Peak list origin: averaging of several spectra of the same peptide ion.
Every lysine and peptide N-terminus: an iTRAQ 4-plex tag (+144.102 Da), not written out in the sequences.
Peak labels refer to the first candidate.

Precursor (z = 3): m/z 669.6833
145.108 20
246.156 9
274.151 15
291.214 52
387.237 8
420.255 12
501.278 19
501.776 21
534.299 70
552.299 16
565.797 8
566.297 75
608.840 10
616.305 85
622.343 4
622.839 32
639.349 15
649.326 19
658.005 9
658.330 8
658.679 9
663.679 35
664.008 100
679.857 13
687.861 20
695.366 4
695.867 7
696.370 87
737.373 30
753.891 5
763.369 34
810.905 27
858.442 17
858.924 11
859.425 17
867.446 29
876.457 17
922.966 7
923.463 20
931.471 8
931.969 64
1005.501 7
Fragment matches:
m/z 291.214: y1 +K
m/z 420.255: y2 +E
m/z 534.299: y3 +N
m/z 649.326: y4 +D
m/z 763.369: y5 +N
m/z 876.457: y6 +I
m/z 1005.501: y7 +E
m/z 639.349: y8++ +K
m/z 696.370: y9++ +N
m/z 753.891: y10++ +D
m/z 810.905: y11++ +N
m/z 867.446: y12++ +I
m/z 274.151: b1 +E
m/z 387.237: b2 +I
m/z 501.278: b3 +N
m/z 616.305: b4 +D
m/z 501.776: b6++ +NK
m/z 566.297: b7++ +E
m/z 622.839: b8++ +I
m/z 679.857: b9++ +N
m/z 737.373: b10++ +D
m/z 858.924: b12++ +NE
m/z 858.442: y6-H2O
m/z 859.425: y6-NH3
m/z 687.861: y9-NH3++
m/z 246.156: a1
m/z 663.679: parent-H2O+++
m/z 664.008: parent-NH3+++
m/z 145.108: tag ion
Candidate: EINDNKEINDNEK
Confidence in the match: very high
Elemental formula: C75[13C]9H139N22[15N]3O31 | Explained intensity: 84% | Order not shown by the fragments: none

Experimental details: The origin of the sample is Plasmodium falciparum. The fragmentation method was HCD.